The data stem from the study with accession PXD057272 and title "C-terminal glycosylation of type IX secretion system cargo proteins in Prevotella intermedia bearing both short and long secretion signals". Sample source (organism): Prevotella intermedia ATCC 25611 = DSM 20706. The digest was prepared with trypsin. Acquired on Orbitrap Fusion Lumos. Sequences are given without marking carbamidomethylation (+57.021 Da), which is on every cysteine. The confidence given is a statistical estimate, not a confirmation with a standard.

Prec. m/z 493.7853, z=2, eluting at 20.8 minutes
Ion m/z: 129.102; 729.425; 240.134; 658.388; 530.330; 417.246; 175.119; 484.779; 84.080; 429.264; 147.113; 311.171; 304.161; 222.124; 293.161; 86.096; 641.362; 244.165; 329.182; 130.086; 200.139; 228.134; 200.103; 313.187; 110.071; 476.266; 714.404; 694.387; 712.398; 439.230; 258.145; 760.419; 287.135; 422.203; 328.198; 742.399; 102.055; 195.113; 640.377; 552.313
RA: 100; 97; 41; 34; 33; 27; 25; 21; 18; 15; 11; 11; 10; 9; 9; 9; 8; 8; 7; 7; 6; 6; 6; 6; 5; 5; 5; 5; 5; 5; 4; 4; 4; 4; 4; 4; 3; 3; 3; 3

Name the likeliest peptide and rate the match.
{"EKAQIIER": "secure, 99%"}

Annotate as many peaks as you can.
K-NH3 immonium 84.080; L/I immonium 86.096; a1+ 102.055; y1+ 175.119; int. AQ 200.103; int. KA 200.139; b2-H2O+ 240.134; b2+ 258.145; y2-NH3+ 287.135; y2+ 304.161; b3-H2O+ 311.171; int. AQI 313.187; int. KAQ 328.198; b3+ 329.182; y3+ 417.246; y7++ 429.264; b4-H2O+ 439.230; precursor-H2O++ 484.779; y4+ 530.330; b5-H2O+ 552.313; y5-H2O+ 640.377; y5-NH3+ 641.362; y5+ 658.388; y6-NH3+ 712.398; y6+ 729.425

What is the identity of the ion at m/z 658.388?
m/z 658.388 is assigned as y5+, that is, the last 5 residues (QIIER), charge 1+.

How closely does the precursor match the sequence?
The m/z should be 493.7851 in theory, so the error is +0.4 ppm.

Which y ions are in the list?
y1, y2, y3, y4, y5, y6 and y7.